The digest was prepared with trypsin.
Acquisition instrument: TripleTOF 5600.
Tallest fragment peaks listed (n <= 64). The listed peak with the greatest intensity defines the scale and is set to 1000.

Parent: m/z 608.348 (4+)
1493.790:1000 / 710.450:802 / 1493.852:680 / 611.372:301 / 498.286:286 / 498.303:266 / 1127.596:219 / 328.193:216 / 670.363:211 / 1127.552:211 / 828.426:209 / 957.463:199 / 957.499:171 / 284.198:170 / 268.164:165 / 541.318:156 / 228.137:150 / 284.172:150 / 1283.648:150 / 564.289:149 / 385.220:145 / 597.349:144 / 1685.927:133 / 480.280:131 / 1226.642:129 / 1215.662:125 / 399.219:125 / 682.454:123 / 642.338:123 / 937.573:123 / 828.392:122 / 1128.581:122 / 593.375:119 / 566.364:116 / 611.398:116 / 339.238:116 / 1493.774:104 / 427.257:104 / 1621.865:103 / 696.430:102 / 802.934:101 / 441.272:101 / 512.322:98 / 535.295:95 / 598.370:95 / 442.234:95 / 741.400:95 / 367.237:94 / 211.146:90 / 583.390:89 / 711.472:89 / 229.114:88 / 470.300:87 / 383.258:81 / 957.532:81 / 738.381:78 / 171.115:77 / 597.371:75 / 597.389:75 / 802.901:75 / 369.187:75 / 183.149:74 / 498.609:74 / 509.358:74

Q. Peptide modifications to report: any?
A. Modifications to report: none.

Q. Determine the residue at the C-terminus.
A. K, lysine.

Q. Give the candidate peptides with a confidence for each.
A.
  IGLVDLVVQPLGVGLESAEVGTHK (99%)

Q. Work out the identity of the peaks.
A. y2 (284.172), y3 (385.220), y4 (442.234), y5 (541.318), y6 (670.363), y7 (741.400), y8 (828.426), y9 (957.463), y11 (1127.552), y11++ (564.289), y12 (1226.642), y13 (1283.648), y13++ (642.338), y15 (1493.790), y15+++ (498.609), y16 (1621.865), b2 (171.115), b3 (284.198), b4 (383.258), b5 (498.286), b6 (611.372), b7 (710.450), b9 (937.573), b5-H2O (480.280), b6-H2O (593.375), a5 (470.300), a7 (682.454), internal-PL-CO (183.149), internal-PL (211.146), internal-VQ (228.137), internal-PLG (268.164), internal-PLGV (367.237), internal-VDLV (427.257), internal-LVDL (441.272)

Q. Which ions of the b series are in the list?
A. b2, b3, b4, b5, b6, b7 and b9.

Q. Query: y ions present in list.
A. y2, y3, y4, y5, y6, y7, y8, y9, y11, y12, y13, y15 and y16.

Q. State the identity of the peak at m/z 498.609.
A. At m/z 498.609 the ion is y15+++, which denotes the last 15 residues (PLGVGLESAEVGTHK), charge 3+.